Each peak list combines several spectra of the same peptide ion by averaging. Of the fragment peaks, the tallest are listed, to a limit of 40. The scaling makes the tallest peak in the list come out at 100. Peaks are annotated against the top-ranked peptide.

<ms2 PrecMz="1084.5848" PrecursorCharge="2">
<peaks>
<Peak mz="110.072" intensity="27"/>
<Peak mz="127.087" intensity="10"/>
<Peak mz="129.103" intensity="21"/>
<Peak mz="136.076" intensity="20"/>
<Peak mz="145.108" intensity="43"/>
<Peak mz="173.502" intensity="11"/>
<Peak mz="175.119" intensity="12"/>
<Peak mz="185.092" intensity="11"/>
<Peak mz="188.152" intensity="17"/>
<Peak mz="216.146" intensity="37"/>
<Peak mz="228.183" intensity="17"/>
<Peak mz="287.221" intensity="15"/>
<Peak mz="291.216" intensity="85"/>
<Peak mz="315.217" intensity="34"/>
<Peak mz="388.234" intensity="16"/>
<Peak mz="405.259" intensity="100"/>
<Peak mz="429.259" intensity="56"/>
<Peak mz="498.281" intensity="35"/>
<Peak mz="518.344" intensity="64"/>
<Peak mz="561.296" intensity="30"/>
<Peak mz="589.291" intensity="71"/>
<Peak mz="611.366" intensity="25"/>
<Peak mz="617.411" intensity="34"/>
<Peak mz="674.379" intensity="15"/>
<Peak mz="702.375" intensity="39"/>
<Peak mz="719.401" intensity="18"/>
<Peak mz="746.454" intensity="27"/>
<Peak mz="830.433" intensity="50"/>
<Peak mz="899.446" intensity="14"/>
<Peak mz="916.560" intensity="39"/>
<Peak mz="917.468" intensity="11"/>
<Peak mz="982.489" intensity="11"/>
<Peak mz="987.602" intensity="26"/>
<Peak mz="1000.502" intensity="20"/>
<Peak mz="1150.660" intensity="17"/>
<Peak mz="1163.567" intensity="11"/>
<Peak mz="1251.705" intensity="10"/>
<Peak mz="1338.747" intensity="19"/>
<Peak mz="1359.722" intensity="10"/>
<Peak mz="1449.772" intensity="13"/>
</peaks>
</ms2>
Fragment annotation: 291.216 = y1 +K(+144.10), 405.259 = y2 +N, 518.344 = y3 +I, 617.411 = y4 +V, 746.454 = y5 +E, 916.560 = y7 +GL, 987.602 = y8 +A, 1150.660 = y9 +Y, 1251.705 = y10 +T, 1338.747 = y11 +S, 216.146 = b1 +(+144.10)-A, 315.217 = b2 +V, 429.259 = b3 +N, 589.291 = b4 +C(+57.02), 702.375 = b5 +L, 830.433 = b6 +Q, 917.468 = b7 +S, 388.234 = y2-NH3, 1449.772 = y12-NH3, 899.446 = b7-H2O, 1000.502 = b8-H2O, 1163.567 = b9-H2O, 188.152 = a1, 287.221 = a2, 561.296 = a4, 674.379 = a5, 136.076 = immonium Y, 145.108 = whole tag
Candidates, best first:
1. (+144.10)-AVNC(+57.02)LQSTYAGLEVINK(+144.10) - almost certain
Calculated mass: 2167.1551 Da
Bond coverage: 15 of 16
Residues the ladder does not order: G11-L12

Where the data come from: Sample source (organism): Plasmodium falciparum. Fragmentation type: HCD.